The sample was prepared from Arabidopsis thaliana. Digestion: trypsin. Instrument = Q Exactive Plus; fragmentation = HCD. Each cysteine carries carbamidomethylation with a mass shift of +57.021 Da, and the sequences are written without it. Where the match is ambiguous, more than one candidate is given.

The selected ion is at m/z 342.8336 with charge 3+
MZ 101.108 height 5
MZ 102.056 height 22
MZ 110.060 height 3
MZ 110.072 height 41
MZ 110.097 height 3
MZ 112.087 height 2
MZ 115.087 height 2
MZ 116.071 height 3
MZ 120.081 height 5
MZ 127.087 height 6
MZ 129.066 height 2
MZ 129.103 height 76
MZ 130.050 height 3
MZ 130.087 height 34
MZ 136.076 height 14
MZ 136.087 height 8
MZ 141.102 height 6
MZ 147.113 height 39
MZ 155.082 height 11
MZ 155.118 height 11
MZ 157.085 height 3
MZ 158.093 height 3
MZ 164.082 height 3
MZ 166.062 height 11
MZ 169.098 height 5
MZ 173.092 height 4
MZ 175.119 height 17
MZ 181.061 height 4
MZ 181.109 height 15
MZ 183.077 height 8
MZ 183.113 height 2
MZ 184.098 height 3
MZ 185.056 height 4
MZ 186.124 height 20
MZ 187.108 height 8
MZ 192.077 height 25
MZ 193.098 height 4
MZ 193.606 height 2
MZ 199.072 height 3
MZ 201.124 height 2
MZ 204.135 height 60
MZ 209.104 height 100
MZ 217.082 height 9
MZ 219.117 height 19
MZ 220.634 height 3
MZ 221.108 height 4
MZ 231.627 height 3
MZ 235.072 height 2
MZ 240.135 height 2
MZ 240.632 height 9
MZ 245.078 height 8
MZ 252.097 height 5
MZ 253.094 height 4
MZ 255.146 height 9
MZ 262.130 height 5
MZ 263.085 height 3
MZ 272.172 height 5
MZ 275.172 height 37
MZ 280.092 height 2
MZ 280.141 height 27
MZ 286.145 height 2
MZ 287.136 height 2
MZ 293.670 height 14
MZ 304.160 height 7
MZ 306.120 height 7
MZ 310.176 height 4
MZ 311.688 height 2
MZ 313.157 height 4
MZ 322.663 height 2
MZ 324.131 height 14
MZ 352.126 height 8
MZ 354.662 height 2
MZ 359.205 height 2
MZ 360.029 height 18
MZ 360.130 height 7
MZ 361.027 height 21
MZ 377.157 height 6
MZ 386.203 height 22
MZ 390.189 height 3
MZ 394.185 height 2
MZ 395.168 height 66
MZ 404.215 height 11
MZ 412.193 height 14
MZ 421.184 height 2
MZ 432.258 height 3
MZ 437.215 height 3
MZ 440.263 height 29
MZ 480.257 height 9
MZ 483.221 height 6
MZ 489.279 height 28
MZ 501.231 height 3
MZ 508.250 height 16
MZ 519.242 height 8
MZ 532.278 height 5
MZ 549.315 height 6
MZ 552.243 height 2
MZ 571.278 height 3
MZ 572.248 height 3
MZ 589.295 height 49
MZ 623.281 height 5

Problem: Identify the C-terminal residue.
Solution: K (lysine).

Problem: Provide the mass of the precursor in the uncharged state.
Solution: It is 1025.479 Da, since (m/z − 1.00728) × 3 gives that value.

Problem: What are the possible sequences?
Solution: AHADIDEAGK 99%

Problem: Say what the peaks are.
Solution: 101.108 (imm K) | 102.056 (imm E) | 110.072 (imm H) | 129.066 (int AG) | 129.103 (y1-H2O) | 130.087 (y1-NH3) | 147.113 (y1) | 181.109 (a2) | 186.124 (y2-H2O) | 187.108 (y2-NH3) | 193.606 (y4-H2O^2) | 204.135 (y2) | 209.104 (b2) | 217.082 (int DE-CO) | 245.078 (int DE) | 262.130 (b3-H2O) | 275.172 (y3) | 280.141 (b3) | 324.131 (int HAD) | 377.157 (b4-H2O) | 386.203 (y4-H2O) | 395.168 (b4) | 404.215 (y4) | 437.215 (int HADI) | 480.257 (a5) | 501.231 (y5-H2O) | 508.250 (b5) | 519.242 (y5) | 623.281 (b6)

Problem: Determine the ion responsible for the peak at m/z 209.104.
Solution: Identity of m/z 209.104: b2 - the first 2 residues (AH), charge 1+.

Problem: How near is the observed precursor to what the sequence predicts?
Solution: The error is +1.2 ppm, given a calculated m/z of 342.8332.

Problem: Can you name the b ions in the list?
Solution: b2, b3, b4, b5 and b6.